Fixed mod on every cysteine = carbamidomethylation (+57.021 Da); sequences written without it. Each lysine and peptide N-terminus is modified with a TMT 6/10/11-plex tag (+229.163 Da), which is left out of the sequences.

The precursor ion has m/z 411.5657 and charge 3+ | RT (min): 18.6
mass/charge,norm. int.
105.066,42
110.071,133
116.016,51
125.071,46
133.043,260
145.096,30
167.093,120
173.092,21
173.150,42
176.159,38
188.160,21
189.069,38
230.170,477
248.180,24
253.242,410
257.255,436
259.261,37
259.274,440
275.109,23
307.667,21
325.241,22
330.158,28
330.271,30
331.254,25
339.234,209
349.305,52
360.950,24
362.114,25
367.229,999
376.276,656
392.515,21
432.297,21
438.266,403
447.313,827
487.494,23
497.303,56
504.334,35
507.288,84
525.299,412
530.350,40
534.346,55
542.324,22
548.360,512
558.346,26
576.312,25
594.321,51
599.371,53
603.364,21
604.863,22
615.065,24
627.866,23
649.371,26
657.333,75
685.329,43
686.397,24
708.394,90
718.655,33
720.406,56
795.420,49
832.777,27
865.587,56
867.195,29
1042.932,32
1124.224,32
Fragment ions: y1 +K (376.28), y2 +A (447.31), y3 +T (548.36), y4 +C (708.39), y5 +S (795.42), b1 +H (367.23), b2 +A (438.27), b3 +S (525.30), b4 +C (685.33), y3-H2O (530.35), b3-H2O (507.29), a1 (339.23), a3 (497.30), a4 (657.33), internal-TA-CO (145.10), internal-TA (173.09), imm. H (110.07), imm. C(cam) (133.04), cleaved tag (230.17)
ID: HASCTAK, probability 0.99
Modifications: only the fixed ones
Theoretical neutral mass: 1231.6749 Da
Error: +0.3 ppm
Bonds covered: 6 of 6
Source protein: Microtubule-associated protein 1 (MGAL_10B001951, A0A8B6FCP0)
Residues: 480-486

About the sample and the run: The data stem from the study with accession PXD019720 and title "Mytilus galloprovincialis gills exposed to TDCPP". This sample is of Mytilus galloprovincialis origin. Sample conditions: run type: fraction series; material: gills; mixed conditions: control, solvent control (acetone) and TDCPP 10 µg/L at 7 and 28 days; extract: high pH reversed-phase peptide fraction; fraction: fraction 7. Digestion: trypsin. Data were collected on LTQ Orbitrap Elite.